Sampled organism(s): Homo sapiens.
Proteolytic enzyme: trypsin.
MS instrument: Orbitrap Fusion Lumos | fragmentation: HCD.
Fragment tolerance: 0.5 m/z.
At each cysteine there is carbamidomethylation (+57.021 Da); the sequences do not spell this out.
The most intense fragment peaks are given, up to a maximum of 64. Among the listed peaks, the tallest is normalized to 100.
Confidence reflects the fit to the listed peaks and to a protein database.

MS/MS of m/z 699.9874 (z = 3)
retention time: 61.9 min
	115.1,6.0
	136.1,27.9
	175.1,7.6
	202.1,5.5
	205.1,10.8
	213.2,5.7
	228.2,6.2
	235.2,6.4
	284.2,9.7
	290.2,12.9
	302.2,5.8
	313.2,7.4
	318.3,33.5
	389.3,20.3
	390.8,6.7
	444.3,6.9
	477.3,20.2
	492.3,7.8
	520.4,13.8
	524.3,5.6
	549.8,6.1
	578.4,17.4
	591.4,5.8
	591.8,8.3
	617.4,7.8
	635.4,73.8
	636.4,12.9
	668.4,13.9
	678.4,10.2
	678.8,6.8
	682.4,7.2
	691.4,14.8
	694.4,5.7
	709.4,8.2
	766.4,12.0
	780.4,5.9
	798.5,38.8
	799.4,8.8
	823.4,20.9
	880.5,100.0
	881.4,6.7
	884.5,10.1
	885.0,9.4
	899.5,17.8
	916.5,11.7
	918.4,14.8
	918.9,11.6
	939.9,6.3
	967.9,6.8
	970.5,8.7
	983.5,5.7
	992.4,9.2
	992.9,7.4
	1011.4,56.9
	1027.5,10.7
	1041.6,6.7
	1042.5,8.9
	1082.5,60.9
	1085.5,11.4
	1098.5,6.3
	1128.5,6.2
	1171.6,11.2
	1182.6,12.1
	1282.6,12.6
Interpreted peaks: 635.4 -> y7, 798.5 -> y8, 318.3 -> y7++, 136.1 -> immonium Y, 477.3 -> y5, 899.5 -> y9, 578.4 -> y6, 636.4 -> y7 M+1, 1182.6 -> y12, 916.5 -> b8, 918.9 -> b18++, 1085.5 -> y11, 884.5 -> y17++, 992.4 -> y19++, 799.4 -> y8 M+1, 970.5 -> y10, 617.4 -> y7-H2O, 175.1 -> y1, 313.2 -> b3-H2O, 1128.5 -> b10, 115.1 -> b1, 780.4 -> y8-H2O, 591.4 -> b11-H2O++, 983.5 -> y19-H2O++, 202.1 -> b2
ID: (carb)-ASESSKPWPDATYGTGSASR
Chance of being right: 80%
Also possible: none of these 20%
Neutral mass: 2096.940 Da